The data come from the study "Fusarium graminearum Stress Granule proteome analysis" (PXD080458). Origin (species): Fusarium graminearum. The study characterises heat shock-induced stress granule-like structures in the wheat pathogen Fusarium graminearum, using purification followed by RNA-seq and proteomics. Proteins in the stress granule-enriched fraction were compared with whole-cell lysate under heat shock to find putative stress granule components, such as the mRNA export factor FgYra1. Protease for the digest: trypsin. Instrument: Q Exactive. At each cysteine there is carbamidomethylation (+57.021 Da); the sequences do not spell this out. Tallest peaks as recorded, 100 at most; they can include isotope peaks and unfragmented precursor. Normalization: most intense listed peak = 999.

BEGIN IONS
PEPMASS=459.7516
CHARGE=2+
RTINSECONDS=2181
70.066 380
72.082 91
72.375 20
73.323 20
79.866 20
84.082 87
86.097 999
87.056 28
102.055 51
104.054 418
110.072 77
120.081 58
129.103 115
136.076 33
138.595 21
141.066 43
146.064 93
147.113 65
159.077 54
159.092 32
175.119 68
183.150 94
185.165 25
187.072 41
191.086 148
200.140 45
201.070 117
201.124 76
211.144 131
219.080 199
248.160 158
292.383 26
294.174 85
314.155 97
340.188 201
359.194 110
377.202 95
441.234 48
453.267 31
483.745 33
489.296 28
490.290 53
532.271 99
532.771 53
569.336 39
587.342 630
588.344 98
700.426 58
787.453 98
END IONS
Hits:
- MSIPLETK (99%)
Modified residues: none | Elemental formula: C40H71N9O13S | Theoretical neutral mass: 917.4892 Da | Share of listed intensity explained: 82% | Bonds covered: 7 of 7 | Organism: Gibberella zeae | Precursor neutral mass: 917.489 Da
Assigned peaks: 70.066 imm P; 84.082 imm K-NH3; 86.097 imm L/I; 102.055 imm E; 104.054 imm M; 129.103 y1-H2O; 147.113 y1; 183.150 int. IP-CO; 191.086 a2; 201.070 b2-H2O; 201.124 int. SI; 211.144 int. IP; 219.080 b2; 248.160 y2; 294.174 y5 2+; 314.155 b3-H2O; 340.188 int. PLE; 359.194 y3-H2O; 377.202 y3; 441.234 int. PLET; 490.290 y4; 569.336 y5-H2O; 587.342 y5; 588.344 y5 isotope; 700.426 y6; 787.453 y7